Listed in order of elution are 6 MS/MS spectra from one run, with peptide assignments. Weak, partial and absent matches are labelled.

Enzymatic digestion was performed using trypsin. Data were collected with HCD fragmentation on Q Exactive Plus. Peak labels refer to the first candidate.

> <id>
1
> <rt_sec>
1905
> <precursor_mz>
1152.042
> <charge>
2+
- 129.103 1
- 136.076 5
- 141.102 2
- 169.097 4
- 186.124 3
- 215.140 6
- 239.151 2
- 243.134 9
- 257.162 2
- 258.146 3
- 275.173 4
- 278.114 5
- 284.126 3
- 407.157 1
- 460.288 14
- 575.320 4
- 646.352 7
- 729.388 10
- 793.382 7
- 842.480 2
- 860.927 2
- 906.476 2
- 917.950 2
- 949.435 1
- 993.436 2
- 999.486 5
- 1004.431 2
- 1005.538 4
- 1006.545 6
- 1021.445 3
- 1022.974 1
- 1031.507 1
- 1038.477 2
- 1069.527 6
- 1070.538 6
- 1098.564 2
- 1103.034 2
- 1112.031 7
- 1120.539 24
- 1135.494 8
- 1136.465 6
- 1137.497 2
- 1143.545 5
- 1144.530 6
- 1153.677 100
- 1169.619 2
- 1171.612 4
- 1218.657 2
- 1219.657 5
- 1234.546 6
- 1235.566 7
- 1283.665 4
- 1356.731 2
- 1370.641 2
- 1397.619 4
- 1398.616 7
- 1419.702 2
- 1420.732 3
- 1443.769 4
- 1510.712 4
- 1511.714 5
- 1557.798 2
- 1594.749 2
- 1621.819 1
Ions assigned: 275.173 y2 +QK; 460.288 y3 +K(cam); 575.320 y4 +D; 646.352 y5 +A; 793.382 y6 +M(ox); 906.476 y7 +I; 1069.527 y8 +Y; 1419.702 y11 +HNV; 949.435 y15++; 243.134 b2 +LE; 1021.445 b8; 1135.494 b9 +N; 1234.546 b10 +V; 1397.619 b11 +Y; 1510.712 b12 +I; 129.103 y1-H2O; 257.162 y2-H2O; 258.146 y2-NH3; 729.388 y6-CH4SO; 842.480 y7-CH4SO; 1005.538 y8-CH4SO; 1218.657 y10-CH4SO; 1004.431 b8-NH3; 215.140 a2; 1143.545 prec-NH3++; 407.157 int. EYN; 136.076 imm Y; 1070.538 y8 13C; 1511.714 b12 13C
Best match: LEYNYNSHNVYIM(ox)ADK(cam)QK
Conf.: 0.75
Not ruled out: another sequence or form 0.25
Precursor neutral mass: 2302.069 Da

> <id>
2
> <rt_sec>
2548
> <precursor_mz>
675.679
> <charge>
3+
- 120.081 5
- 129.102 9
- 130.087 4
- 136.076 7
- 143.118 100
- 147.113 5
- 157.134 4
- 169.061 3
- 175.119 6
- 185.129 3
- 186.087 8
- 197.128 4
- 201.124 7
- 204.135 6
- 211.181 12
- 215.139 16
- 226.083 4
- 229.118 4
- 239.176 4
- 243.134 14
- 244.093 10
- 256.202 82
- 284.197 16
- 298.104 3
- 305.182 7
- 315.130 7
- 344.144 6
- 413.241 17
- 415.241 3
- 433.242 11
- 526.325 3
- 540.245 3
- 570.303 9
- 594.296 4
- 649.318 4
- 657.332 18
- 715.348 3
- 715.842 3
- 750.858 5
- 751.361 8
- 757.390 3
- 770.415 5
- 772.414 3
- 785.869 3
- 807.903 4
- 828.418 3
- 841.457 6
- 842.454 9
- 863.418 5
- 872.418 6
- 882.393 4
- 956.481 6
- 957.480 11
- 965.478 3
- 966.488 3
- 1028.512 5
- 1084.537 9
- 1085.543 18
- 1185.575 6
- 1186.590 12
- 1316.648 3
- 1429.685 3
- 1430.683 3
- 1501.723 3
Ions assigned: 147.113 y1 +K; 204.135 y2 +G; 305.182 y3 +T; 433.242 y5 +GA; 570.303 y6 +H; 657.332 y7 +S; 770.415 y8 +I; 841.457 y9 +A; 956.481 y10 +D; 1084.537 y12 +GA; 284.197 b2 +(cam)-LI; 413.241 b3 +E; 526.325 b4 +I; 129.102 y1-H2O; 130.087 y1-NH3; 143.118 a1; 256.202 a2; 157.134 int. IA-CO; 185.129 int. IA; 186.087 int. AN; 201.124 int. IS; 215.139 int. IE-CO; 226.083 int. NE-H2O; 243.134 int. IE; 244.093 int. NE; 315.130 int. ANE
Best match: (cam)-LIEIANETGADAISHGATGK
Conf.: 0.75
Not ruled out: another sequence or form 0.25
Precursor neutral mass: 2024.015 Da

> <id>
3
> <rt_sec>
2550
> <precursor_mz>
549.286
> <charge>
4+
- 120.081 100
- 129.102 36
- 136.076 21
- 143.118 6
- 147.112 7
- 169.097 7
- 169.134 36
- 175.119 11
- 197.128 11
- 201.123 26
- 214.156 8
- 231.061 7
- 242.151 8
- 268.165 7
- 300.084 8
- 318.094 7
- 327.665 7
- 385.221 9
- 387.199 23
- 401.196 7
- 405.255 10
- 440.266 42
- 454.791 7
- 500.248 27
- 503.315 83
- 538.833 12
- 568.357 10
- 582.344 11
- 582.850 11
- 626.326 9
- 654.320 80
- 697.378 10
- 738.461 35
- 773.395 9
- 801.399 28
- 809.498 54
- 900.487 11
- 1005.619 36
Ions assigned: 175.119 y1 +R; 654.320 y6; 327.665 y6++; 801.399 y7 +F; 401.196 b4; 242.151 int. GIA; 268.165 int. PGI; 120.081 imm F
Best match: ETGIALAANPGIDGLFFTGSSR
Conf.: 0.45
Not ruled out: another sequence or form 0.55
Precursor neutral mass: 2193.115 Da

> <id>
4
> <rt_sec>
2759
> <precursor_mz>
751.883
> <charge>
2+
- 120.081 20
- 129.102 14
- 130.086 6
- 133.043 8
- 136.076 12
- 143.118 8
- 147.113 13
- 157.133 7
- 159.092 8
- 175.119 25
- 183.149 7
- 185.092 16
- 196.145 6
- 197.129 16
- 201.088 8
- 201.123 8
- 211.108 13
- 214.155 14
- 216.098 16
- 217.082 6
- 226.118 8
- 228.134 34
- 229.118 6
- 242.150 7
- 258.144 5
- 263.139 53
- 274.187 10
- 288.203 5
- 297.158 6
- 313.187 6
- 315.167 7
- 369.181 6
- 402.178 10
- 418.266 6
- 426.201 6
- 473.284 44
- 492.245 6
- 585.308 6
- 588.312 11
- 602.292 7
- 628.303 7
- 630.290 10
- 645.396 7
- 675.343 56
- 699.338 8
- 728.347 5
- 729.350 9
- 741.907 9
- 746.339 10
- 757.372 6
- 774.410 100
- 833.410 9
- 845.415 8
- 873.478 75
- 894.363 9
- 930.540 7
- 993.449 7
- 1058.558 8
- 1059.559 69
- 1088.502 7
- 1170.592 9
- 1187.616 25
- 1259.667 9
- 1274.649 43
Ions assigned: 175.119 y1 +R; 288.203 y2 +L; 473.284 y4 +GQ; 588.312 y5 +D; 675.343 y6 +S; 774.410 y7 +V; 873.478 y8 +V; 1059.559 y9 +W; 1187.616 y10 +Q; 1274.649 y11 +S; 228.134 b2 +VQ; 315.167 b3 +S; 1170.592 y10-NH3; 585.308 y10-H2O++; 211.108 b2-NH3; 297.158 b3-H2O; 426.201 b4-NH3; 214.155 int. QL-CO; 216.098 int. QS; 242.150 int. QL; 402.178 int. SQW; 159.092 imm W
Best match: VQSQWVVSDGQLR at M+1
Conf.: 0.60
Not ruled out: VQ(deam)SQWVVSDGQLR 0.20; VQSQ(deam)WVVSDGQLR 0.10
Precursor neutral mass: 1501.751 Da (M+1 peak)

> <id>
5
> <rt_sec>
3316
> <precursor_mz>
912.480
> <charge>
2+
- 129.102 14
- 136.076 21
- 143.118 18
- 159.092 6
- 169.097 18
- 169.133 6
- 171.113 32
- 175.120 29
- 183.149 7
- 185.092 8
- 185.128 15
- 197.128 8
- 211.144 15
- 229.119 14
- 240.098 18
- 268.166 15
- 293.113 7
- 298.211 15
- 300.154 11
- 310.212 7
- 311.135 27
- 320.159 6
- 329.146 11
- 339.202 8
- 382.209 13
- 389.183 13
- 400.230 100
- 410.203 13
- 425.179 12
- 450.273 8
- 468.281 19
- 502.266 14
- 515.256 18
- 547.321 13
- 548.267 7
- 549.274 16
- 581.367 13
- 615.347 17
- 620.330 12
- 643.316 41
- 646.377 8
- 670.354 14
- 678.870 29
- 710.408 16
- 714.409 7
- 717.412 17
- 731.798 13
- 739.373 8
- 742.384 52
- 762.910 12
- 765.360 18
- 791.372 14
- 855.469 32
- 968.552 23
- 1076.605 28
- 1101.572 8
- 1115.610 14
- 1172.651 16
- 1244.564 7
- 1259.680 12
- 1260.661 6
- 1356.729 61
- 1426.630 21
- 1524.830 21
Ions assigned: 175.120 y1 +R; 400.230 y4 +GPA; 515.256 y5 +N(deam); 643.316 y7 +GA; 742.384 y8 +V; 855.469 y9 +I; 968.552 y10 +L; 1115.610 y11 +F; 1172.651 y12 +G; 1259.680 y13 +S; 1356.729 y14 +P; 678.870 y14++; 1524.830 y16 +PA; 762.910 y16++; 171.113 b2 +VA; 300.154 b3 +E; 670.354 y14-NH3++; 143.118 a2; 169.097 int. PA; 185.092 int. PS; 389.183 int. PSGF; 410.203 int. PAPSG; 502.266 int. PSGFL; 615.347 int. PSGFLI
Best match: VAEPAPSGFLIVGAN(deam)GPAR
Conf.: 0.99
Molecular formula: C82H130N22O25
Matched intensity: 55%
Backbone bonds with an ion: 13 of 18
Precursor neutral mass: 1822.945 Da

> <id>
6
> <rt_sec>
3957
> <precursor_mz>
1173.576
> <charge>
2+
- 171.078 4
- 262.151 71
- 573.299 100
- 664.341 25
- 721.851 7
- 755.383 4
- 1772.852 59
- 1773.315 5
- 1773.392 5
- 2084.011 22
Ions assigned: no ion series assigned
Best match: unidentified
Precursor neutral mass: 2345.137 Da